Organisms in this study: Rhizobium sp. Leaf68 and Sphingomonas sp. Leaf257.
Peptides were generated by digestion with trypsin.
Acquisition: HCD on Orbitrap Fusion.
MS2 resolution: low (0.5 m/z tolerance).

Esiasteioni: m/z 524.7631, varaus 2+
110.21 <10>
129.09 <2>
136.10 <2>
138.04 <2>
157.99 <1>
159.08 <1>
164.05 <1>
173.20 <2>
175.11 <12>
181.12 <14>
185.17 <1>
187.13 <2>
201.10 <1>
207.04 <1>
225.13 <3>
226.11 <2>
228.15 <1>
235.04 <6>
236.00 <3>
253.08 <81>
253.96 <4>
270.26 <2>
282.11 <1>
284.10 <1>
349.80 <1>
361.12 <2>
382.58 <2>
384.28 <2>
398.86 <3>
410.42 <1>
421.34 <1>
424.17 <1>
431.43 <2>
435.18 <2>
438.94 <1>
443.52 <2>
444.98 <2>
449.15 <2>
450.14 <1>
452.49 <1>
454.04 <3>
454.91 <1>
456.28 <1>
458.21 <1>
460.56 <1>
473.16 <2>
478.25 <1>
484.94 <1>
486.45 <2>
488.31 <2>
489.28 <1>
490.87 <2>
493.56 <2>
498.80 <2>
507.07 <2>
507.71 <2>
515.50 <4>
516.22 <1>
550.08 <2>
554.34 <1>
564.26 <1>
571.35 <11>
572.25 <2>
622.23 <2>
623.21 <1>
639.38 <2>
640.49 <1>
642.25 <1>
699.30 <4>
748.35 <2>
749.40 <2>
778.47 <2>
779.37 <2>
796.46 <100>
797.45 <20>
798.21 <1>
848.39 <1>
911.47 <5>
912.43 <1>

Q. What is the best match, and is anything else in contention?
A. HDPGAPALDR (0.99)

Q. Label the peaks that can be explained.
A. {"y(1)": 175.11, "a(2)": 225.13, "b(2)-H2O": 235.04, "b(2)": 253.08, "y(8)++": 398.86, "y(5)": 571.35, "y(5) 13C": 572.25, "y(7)": 699.30, "y(8)": 796.46, "y(8) 13C": 797.45, "y(9)": 911.47, "y(9) 13C": 912.43}

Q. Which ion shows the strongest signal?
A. Ion y(8) is the peak at m/z 796.46: the last 8 residues (PGAPALDR), charge 1+.

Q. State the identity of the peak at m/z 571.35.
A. m/z 571.35 is due to y(5), that is, the last 5 residues (PALDR), charge 1+.

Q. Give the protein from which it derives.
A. protein adenylyltransferase (HKX05_10445, A0A7Y7QZN5, Sphingomonas sanguinis), residues 306 to 315.